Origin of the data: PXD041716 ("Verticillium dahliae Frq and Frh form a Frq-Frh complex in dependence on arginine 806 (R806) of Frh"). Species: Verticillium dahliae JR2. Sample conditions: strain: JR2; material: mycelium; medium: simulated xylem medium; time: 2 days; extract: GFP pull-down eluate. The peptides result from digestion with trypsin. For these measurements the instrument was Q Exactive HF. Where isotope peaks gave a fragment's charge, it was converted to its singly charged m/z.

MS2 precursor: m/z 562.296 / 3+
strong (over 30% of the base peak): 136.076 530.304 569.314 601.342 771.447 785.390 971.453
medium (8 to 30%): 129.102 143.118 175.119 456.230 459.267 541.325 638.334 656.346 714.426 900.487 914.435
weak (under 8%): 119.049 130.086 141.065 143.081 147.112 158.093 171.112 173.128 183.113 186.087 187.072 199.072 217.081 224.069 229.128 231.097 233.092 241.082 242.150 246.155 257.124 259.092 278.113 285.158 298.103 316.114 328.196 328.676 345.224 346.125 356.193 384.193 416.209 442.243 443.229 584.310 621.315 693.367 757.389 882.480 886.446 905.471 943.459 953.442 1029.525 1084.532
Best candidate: [Carbamidomethyl]-RQNLSEEGLAANVAR 70%
Neutral mass: 1683.866 Da
Peak identities: y(6) 601.342, b(8) 971.453, y(5) 530.304, y(8) 771.447, b(6) 785.390, b(4) 569.314, b(5)-H2O 638.334, b(3) 456.230, y(4) 459.267, b(5) 656.346, y(1) 175.119, y(9) 900.487, y(7) 714.426, b(7) 914.435, int(GL-CO) 143.118, int(EE) 259.092, int(SE) 217.081, y(2) 246.155, int(SE-H2O) 199.072, int(EE-H2O) 241.082, b(9) 1084.532, a(6) 757.389, int(GL) 171.112, y(10) 1029.525, y(3) 345.224, b(5)^2+ 328.676, b(8)-H2O 953.442, b(4)^2+ 285.158, y(4)-NH3 442.243, y(6)-NH3 584.310, int(EEG-H2O) 298.103, int(AAN) 257.124, y(2)-NH3 229.128, int(EEG) 316.114, a(8) 943.459, y(9)-H2O 882.480, int(EG) 187.072, int(EE-CO) 231.097, int(QNL) 356.193, int(SEE) 346.125, int(AN) 186.087, int(GLA) 242.150, y(3)-NH3 328.196, b(6)-H2O^2+ 384.193, y(1)-NH3 158.093, int(AA) 143.081